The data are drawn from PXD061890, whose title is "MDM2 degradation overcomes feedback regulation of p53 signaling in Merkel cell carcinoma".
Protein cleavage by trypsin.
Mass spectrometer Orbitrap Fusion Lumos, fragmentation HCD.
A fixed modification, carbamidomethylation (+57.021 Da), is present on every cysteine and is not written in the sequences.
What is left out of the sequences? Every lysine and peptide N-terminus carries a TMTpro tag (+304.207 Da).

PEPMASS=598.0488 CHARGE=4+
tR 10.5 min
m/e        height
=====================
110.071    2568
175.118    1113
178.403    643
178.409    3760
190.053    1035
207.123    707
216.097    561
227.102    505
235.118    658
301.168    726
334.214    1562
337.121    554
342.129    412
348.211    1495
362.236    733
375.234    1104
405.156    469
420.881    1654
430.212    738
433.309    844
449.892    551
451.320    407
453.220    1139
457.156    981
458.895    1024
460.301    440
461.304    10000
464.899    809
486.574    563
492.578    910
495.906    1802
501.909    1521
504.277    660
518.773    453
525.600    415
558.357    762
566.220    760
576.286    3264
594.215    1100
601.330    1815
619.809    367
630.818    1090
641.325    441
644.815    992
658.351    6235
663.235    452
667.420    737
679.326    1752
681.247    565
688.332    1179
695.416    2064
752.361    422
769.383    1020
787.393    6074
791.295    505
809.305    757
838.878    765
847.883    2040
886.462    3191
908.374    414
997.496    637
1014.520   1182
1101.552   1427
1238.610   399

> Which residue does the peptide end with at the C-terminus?
Arginine (R).

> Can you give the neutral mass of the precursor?
M = (m/z − 1.00728) × 4 = 2388.166 Da.

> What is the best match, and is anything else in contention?
* GVPHPEDDHSQVEGPESLR	very high, 99%

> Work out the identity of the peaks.
175.118 = y1, 375.234 = y3, 504.277 = y4, 601.330 = y5, 301.168 = y5++, 658.351 = y6, 787.393 = y7, 886.462 = y8, 1014.520 = y9, 1101.552 = y10, 1238.610 = y11, 619.809 = y11++, 847.883 = y15++, 362.236 = b1, 461.304 = b2, 558.357 = b3, 695.416 = b4, 348.211 = b4++, 518.773 = b7++, 576.286 = b8++, 644.815 = b9++, 430.212 = b9+++, 688.332 = b10++, 752.361 = b11++, 501.909 = b11+++, 641.325 = y6-NH3, 769.383 = y7-H2O, 997.496 = y9-NH3, 838.878 = y15-H2O++, 679.326 = b10-H2O++, 433.309 = a2, 667.420 = a4, 207.123 = int(PH-CO), 216.097 = int(SQ), 227.102 = int(PE), 235.118 = int(PH), 342.129 = int(PED), 457.156 = int(PEDD), 594.215 = int(PEDDH), 681.247 = int(PEDDHS), 110.071 = Imm-H

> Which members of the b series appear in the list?
b1, b2, b3, b4, b7, b8, b9, b10 and b11.